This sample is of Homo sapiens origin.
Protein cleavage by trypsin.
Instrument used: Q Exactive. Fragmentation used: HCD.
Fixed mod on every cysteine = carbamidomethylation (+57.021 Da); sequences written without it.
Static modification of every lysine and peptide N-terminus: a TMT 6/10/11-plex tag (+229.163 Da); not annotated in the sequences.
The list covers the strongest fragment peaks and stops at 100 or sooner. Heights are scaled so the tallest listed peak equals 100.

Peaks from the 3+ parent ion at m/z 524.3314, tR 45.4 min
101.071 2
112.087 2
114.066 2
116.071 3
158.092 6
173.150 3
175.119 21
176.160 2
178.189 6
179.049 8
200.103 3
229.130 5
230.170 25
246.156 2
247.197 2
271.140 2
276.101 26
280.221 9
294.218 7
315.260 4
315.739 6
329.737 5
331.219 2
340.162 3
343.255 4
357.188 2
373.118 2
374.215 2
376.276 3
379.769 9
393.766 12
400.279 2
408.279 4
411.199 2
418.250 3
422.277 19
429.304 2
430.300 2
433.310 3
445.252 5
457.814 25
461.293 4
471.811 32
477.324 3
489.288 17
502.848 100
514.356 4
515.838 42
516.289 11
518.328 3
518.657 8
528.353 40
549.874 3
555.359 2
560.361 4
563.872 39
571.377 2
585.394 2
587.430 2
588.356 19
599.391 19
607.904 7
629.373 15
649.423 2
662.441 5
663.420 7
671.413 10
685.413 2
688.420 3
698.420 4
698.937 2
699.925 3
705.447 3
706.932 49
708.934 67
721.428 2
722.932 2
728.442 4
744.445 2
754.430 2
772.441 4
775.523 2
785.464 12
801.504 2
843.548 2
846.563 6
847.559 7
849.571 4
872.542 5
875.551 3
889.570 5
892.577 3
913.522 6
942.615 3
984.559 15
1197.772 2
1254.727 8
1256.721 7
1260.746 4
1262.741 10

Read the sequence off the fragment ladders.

With a charge of 3+, the precursor at m/z 524.3314 amounts to 1569.972 Da as a neutral molecule.

y ladder as read from the C-terminus, with water plus a proton (19.018) as the base:
y1 175.119: +156.101 = R
y2 246.156: +71.037 = A
y3 374.215: +128.059 = Q
y4 445.252: +71.037 = A
y5 516.289: +71.037 = A
y6 629.373: +113.084 = L/I
y7 728.442: +99.069 = V
y8 785.464: +57.022 = G
y9 913.522: +128.058 = Q
y10 984.559: +71.037 = A
From the last y ion to the whole peptide (MH+): 586.42 = K(+229.16) with the terminal +229.16

The b series is read from the N-terminus and starts from a proton (1.007):
b1 587.430: +586.423 = K(+229.16) with the terminal +229.16
b 843.548: +256.118 = perhaps Q + Q
b 942.615: +99.067 = V
b 1197.772: +255.157 = tentatively R + V, order unknown
MH+ less water exceeds the last b ion by 355.20, corresponding to a stretch that the mass alone does not identify

Record: peptide KAQGVLAAQAR, matched; mass 1569.972 Da, calculated. Note that the steps do not separate L from I.

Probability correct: 99%
Peak labels: y1 175.119, y2 246.156, y3 374.215, y4 445.252, y5 516.289, y6 629.373, y7 728.442, y8 785.464, y9 913.522, y10 984.559, b1 587.430, b1^2 294.218, b2^2 329.737, b3^2 393.766, b4 843.548, b4^2 422.277, b5 942.615, b5^2 471.811, b6^2 528.353, b7^2 563.872, b8 1197.772, b8^2 599.391, b9^2 663.420, b10^2 698.937, y1-17 158.092, y2-17 229.130, y3-17 357.188, b7-17^2 555.359, parent-18^3 518.328, parent-17^3 518.657, internal AAQ 271.140, imm Q 101.071, imm R-17 112.087, intact tag 230.170